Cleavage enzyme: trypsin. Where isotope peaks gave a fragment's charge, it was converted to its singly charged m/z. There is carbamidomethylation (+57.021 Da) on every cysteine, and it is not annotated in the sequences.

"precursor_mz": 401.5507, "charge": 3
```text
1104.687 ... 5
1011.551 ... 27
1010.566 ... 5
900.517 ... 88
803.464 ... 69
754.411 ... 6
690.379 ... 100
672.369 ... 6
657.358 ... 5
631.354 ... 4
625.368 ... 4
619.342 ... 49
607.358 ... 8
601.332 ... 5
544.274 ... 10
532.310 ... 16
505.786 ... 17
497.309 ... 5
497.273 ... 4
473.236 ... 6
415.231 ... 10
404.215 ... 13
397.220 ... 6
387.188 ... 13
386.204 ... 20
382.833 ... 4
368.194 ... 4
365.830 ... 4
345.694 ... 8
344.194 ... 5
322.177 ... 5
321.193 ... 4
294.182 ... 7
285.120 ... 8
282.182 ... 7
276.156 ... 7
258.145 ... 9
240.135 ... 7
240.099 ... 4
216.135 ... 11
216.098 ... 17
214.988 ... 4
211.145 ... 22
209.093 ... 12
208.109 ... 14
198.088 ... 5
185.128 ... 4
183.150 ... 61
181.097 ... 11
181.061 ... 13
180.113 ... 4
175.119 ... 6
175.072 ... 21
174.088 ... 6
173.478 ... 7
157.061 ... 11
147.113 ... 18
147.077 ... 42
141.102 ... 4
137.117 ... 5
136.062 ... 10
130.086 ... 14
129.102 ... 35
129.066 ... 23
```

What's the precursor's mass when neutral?
With 1.00728 as the proton mass, (m/z − 1.00728) × 3 = 1201.630 Da.

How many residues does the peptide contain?
11 residues long.

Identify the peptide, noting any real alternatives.
#1 SSQPLASKQEK (confident)

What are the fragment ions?
129.102 -> y1-H2O; 130.086 -> y1-NH3; 147.077 -> a2; 147.113 -> y1; 157.061 -> b2-H2O; 175.072 -> b2; 183.150 -> int(PL-CO); 185.128 -> int(LA); 198.088 -> int(SQ-H2O); 211.145 -> int(PL); 216.098 -> int(SQ); 216.135 -> int(SK); 258.145 -> y2-H2O; 276.156 -> y2; 282.182 -> int(PLA); 285.120 -> b3-H2O; 344.194 -> int(SKQ); 345.694 -> y6^2+; 386.204 -> y3-H2O; 387.188 -> y3-NH3; 404.215 -> y3; 415.231 -> int(ASKQ); 473.236 -> int(SKQE); 497.309 -> int(PLASK); 505.786 -> y9-H2O^2+; 532.310 -> y4; 601.332 -> y5-H2O; 619.342 -> y5; 625.368 -> int(PLASKQ); 672.369 -> y6-H2O; 690.379 -> y6; 803.464 -> y7; 900.517 -> y8; 1010.566 -> y9-H2O; 1011.551 -> y9-NH3

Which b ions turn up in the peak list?
b2.

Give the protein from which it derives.
High mobility group protein HMG-I/HMG-Y (HMGA1, P17096), residues 8 to 18.